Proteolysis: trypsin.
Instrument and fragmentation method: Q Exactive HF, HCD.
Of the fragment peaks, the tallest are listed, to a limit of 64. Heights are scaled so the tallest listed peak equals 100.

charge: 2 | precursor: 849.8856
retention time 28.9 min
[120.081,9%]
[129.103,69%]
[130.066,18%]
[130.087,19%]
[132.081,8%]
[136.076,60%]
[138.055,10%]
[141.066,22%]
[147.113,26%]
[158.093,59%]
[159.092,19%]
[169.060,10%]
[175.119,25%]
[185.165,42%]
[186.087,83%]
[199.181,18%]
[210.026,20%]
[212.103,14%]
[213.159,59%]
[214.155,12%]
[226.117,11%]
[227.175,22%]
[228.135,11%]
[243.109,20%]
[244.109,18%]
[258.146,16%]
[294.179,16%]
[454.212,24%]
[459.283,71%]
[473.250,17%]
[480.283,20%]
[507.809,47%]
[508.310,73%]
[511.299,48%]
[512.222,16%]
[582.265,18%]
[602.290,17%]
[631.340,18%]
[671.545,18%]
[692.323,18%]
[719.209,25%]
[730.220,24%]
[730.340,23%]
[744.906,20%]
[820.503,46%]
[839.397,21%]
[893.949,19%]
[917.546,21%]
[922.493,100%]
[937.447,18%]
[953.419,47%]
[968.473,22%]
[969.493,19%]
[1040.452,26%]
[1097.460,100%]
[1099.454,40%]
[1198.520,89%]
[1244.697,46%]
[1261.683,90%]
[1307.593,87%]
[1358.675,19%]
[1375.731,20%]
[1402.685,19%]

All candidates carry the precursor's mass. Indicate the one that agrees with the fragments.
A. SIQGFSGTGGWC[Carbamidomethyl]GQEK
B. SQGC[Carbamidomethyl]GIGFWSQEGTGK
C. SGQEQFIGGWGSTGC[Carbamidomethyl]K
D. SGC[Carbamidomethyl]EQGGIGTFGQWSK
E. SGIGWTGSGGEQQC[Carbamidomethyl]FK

The peptide is SGIGWTGSGGEQQC[Carbamidomethyl]FK (E). Compare the matched b and y ions: 1 for A, 1 for B, 1 for C, 1 for D and 10 for E.

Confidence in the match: 99%
Matched peaks: 1097.460: y_10, 1198.520: y_11, 129.103: y_1-H2O, 953.419: y_8, 147.113: y_1, 1040.452: y_9, 454.212: y_3, 159.092: imm W, 130.087: y_1-NH3, 582.265: y_4, 602.290: b_6, 258.146: b_3, 294.179: y_2, 512.222: y_9-NH3^2+, 228.135: int. GIG, 120.081: imm F